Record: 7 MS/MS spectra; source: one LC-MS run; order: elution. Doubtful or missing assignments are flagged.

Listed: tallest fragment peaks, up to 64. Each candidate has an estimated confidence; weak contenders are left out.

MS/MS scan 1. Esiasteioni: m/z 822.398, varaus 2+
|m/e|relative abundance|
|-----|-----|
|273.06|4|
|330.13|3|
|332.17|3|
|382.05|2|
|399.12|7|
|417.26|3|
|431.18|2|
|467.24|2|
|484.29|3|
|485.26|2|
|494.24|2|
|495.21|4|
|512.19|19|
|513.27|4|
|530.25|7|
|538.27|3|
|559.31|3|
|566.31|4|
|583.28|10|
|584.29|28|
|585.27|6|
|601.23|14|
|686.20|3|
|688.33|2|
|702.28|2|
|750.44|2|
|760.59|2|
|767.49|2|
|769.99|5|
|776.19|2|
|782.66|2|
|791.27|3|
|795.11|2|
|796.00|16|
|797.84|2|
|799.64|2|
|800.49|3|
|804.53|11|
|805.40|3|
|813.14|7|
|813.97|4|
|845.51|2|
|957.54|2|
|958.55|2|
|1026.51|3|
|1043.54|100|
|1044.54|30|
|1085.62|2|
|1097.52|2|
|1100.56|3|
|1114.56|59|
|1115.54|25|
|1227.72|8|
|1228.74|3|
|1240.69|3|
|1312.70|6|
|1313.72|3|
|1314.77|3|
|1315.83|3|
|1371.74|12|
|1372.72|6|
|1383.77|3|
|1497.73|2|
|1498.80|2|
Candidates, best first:
  [+57.0215]-SQGSIAPEEEQVANK 0.75
Marked peaks: {"b2": 273.06, "b3": 330.13, "y3": 332.17, "b4-H2O": 399.12, "b4": 417.26, "y4": 431.18, "b5-H2O": 512.19, "b5": 530.25, "y5": 559.31, "b6-H2O": 583.28, "b6-NH3": 584.29, "b6-NH3 iso1": 585.27, "b6": 601.23, "y6": 688.33, "y14^2+": 750.44, "y7-NH3": 800.49, "y9-NH3": 1026.51, "y9": 1043.54, "y9 iso1": 1044.54, "b10": 1085.62, "y10-NH3": 1097.52, "y10": 1114.56, "y10 iso1": 1115.54, "y11": 1227.72, "y11 iso1": 1228.74, "b12": 1312.70, "b12 iso1": 1313.72, "y13": 1371.74, "y13 iso1": 1372.72, "b13": 1383.77, "b14": 1497.73, "b14 iso1": 1498.80}

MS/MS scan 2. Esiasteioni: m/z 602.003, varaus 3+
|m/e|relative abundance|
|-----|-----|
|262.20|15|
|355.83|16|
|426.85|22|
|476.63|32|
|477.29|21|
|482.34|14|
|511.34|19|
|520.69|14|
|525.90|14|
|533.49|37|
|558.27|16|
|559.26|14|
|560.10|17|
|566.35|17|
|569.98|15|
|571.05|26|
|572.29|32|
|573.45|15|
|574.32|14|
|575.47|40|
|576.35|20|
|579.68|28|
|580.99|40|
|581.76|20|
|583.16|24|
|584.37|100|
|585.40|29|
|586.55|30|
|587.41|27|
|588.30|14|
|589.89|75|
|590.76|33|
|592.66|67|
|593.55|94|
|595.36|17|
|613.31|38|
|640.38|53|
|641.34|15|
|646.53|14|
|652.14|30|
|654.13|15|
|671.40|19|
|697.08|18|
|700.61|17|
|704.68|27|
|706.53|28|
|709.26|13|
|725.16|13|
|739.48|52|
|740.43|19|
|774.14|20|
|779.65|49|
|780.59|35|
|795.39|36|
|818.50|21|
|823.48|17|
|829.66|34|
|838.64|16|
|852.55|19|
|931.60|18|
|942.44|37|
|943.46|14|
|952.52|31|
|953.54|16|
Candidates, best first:
  VREEVPLELVEAH[+57.0215]VK 0.70
Marked peaks: {"b6^2+": 355.83, "y7^2+": 426.85, "b8^2+": 476.63, "y4": 511.34, "b9^2+": 533.49, "b10^2+": 583.16, "b5-H2O": 595.36, "b5": 613.31, "y5": 640.38, "y5 iso1": 641.34, "y6": 739.48, "y6 iso1": 740.43, "b7": 823.48, "b14^2+": 829.66, "y7": 852.55, "b8": 952.52, "b8 iso1": 953.54}

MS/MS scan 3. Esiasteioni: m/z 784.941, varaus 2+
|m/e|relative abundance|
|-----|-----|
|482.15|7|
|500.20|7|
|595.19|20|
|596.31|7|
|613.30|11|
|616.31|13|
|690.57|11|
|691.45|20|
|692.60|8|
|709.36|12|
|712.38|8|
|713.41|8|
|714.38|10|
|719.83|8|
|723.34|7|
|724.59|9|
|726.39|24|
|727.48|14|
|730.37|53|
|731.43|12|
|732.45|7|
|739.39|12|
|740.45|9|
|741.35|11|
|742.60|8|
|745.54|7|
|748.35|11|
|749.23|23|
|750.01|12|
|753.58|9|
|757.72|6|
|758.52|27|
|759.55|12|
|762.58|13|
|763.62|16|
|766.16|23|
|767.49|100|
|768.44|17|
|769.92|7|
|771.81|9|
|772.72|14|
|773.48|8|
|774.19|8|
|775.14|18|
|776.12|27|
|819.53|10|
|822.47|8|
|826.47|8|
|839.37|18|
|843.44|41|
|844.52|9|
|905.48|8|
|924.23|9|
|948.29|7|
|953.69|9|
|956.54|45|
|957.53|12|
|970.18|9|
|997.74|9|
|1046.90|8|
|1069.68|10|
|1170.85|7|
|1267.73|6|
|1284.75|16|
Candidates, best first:
  [+57.0215]-NLNTLLLNNNQIK 0.65
Marked peaks: {"b4-H2O": 482.15, "b4": 500.20, "b5": 613.30, "y5": 616.31, "b6-NH3": 709.36, "b6": 726.39, "b6 iso1": 727.48, "y6": 730.37, "y6 iso1": 731.43, "p-H2O^2+": 776.12, "b7-NH3": 822.47, "y7-NH3": 826.47, "b7": 839.37, "y7": 843.44, "y7 iso1": 844.52, "y8": 956.54, "y8 iso1": 957.53, "y9": 1069.68, "y11-NH3": 1267.73, "y11": 1284.75}

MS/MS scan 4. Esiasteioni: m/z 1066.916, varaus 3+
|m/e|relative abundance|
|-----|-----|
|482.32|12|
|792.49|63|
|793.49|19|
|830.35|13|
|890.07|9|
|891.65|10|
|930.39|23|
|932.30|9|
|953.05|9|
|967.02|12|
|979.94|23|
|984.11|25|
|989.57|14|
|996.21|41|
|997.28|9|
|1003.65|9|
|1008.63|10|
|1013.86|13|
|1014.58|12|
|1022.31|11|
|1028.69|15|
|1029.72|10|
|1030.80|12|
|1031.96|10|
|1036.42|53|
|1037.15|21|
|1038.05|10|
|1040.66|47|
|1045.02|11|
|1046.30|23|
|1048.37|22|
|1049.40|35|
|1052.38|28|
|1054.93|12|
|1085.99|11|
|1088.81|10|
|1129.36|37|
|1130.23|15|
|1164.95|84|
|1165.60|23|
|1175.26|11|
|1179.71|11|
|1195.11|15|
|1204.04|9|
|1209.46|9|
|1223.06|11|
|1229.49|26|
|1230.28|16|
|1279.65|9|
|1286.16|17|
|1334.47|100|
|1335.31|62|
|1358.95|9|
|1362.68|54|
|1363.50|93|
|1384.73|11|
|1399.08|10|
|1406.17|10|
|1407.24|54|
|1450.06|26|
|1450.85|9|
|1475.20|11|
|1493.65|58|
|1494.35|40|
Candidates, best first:
  VLSSSGPLEASVLVSITASASN[+0.9840]VHVPGGVPPIR 0.85
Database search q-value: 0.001
Species: Rattus norvegicus
Marked peaks: {"y4": 482.32, "y8": 792.49, "y8 iso1": 793.49, "y17^2+": 830.35, "y9": 891.65, "y19^2+": 930.39, "y20^2+": 979.94, "y31^3+": 996.21, "y10": 1028.69, "y10 iso1": 1029.72, "b22^2+ or y21^2+": 1036.42, "b23^2+ or y22^2+": 1085.99, "y23^2+": 1129.36, "y24^2+": 1164.95, "b25^2+": 1204.04, "y26^2+": 1286.16, "y27^2+": 1334.47, "y28^2+": 1363.50, "y29^2+": 1407.24, "y31^2+": 1493.65}

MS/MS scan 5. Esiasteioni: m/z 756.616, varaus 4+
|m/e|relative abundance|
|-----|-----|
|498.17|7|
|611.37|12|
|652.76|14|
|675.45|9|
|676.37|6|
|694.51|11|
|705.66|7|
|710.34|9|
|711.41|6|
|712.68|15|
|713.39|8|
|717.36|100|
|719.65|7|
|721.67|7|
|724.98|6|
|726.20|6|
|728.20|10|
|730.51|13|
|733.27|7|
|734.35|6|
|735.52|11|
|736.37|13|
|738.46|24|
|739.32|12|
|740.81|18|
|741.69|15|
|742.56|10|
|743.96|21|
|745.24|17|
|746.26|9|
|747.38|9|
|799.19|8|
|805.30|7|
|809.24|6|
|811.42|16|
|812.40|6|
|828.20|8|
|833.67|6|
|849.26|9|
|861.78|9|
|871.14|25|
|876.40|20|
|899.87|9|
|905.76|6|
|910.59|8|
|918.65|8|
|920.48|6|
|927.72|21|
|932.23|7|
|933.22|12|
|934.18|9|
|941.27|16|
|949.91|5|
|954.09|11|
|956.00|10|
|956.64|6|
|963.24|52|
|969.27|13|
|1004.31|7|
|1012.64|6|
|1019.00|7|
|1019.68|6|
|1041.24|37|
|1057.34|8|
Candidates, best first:
  TGPAATTLSDTAAAESLVDSSEVTVIGFFK, carrying a calcium ion in place of two protons (+37.947 Da) at an undetermined site 0.40
Marked peaks: {"y4": 498.17, "y5": 611.37, "y6": 710.34, "y6 iso1": 711.41, "b8": 713.39, "y7": 811.42, "y7 iso1": 812.40, "y15^2+": 833.67, "y8": 910.59, "y18^2+": 969.27}

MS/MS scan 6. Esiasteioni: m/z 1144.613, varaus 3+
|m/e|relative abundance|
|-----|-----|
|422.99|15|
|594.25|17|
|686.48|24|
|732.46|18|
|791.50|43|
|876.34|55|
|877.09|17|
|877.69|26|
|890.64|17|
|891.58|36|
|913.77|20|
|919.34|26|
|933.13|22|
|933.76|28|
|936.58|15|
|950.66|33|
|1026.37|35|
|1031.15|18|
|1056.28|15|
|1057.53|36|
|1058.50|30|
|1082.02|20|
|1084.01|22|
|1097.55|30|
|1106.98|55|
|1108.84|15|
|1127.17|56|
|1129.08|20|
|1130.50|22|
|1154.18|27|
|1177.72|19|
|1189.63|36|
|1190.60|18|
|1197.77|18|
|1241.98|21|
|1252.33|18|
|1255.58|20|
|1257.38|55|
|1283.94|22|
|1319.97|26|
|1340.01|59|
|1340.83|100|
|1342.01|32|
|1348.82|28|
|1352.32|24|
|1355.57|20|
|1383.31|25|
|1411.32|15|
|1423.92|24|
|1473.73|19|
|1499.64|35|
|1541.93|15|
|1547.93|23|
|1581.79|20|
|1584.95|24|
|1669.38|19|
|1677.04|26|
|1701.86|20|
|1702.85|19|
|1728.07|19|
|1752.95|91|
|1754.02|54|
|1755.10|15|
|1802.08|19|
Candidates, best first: none found

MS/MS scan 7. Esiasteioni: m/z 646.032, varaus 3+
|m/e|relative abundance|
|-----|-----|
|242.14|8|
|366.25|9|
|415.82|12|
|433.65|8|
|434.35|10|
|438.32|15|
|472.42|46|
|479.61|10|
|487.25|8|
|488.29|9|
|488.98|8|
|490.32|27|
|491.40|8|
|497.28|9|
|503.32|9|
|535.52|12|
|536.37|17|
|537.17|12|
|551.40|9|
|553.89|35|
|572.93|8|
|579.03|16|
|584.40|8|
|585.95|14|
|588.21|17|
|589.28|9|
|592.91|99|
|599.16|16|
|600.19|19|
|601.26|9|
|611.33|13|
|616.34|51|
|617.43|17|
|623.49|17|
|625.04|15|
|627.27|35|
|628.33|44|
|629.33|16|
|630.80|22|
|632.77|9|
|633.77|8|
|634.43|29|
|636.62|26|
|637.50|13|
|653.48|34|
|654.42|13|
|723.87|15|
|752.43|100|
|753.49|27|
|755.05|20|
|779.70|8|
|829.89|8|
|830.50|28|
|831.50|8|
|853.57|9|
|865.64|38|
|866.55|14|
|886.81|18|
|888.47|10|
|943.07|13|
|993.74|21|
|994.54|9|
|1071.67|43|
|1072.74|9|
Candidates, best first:
  [+57.0215]-TGAFSIPVIQIVYETLK 0.60
Marked peaks: {"b8^2+": 415.82, "y7^2+": 433.65, "b4": 434.35, "b9^2+": 472.42, "y4": 490.32, "y4 iso1": 491.40, "y8^2+": 497.28, "b5-H2O": 503.32, "b10^2+": 536.37, "y9^2+": 553.89, "b11^2+": 592.91, "b6-H2O": 616.34, "b6-H2O iso1": 617.43, "b6": 634.43, "y5": 653.48, "y5 iso1": 654.42, "y6": 752.43, "y6 iso1": 753.49, "b14-H2O^2+": 779.70, "b8": 830.50, "b8 iso1": 831.50, "y7": 865.64, "y7 iso1": 866.55, "y8": 993.74, "y8 iso1": 994.54, "b10": 1071.67, "b10 iso1": 1072.74}

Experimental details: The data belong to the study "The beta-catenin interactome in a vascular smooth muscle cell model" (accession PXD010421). Taxon: Rattus norvegicus. Sample conditions: strain: A10 (ATCC CRL-1476); material: aortic vascular smooth muscle cells; medium: high glucose DMEM with 10% fetal bovine serum; treatment: anti-beta-catenin antibody pull-down; extract: immunoprecipitate eluate. Enzyme: trypsin. The peptide ions were fragmented by CID; the mass spectrometer was LTQ Orbitrap Elite. Fragments were measured at unit resolution, so match them within 0.5 m/z.